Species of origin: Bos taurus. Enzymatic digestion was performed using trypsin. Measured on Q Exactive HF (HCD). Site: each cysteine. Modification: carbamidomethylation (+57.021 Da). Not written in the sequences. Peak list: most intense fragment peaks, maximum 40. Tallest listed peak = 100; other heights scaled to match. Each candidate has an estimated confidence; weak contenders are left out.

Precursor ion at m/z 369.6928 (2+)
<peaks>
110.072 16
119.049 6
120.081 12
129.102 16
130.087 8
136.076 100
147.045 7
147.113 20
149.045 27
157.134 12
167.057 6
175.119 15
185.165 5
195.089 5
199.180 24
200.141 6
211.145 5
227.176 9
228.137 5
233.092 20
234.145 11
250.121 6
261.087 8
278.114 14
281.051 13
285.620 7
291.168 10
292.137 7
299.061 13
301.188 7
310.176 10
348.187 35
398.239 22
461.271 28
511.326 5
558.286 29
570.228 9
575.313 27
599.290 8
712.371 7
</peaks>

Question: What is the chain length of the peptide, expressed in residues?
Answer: Residues: 7.

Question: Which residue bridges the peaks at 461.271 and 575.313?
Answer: The residue matching the gap of 114.042 is asparagine (N), residue mass 114.043.

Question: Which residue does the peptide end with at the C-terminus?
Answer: K = lysine.

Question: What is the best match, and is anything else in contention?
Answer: YNLGGSK
Estimated probability: 0.99

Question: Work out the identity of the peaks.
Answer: imm(Y) at 136.076, y4 at 348.187, y6-17 at 558.286, y5 at 461.271, y6 at 575.313, y1 at 147.113, y1-18 at 129.102, b2 at 278.114, y2 at 234.145, y3 at 291.168, y1-17 at 130.087, b2-17 at 261.087, a2 at 250.121, int(NL-28) at 200.141, int(NL) at 228.137

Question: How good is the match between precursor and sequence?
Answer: The calculated m/z is 369.6927, so the error is +0.3 ppm.

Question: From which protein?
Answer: Keratin, type II cytoskeletal 79 (KRT79, Q148H7), residues 63 to 69 (shared; other genes: 3).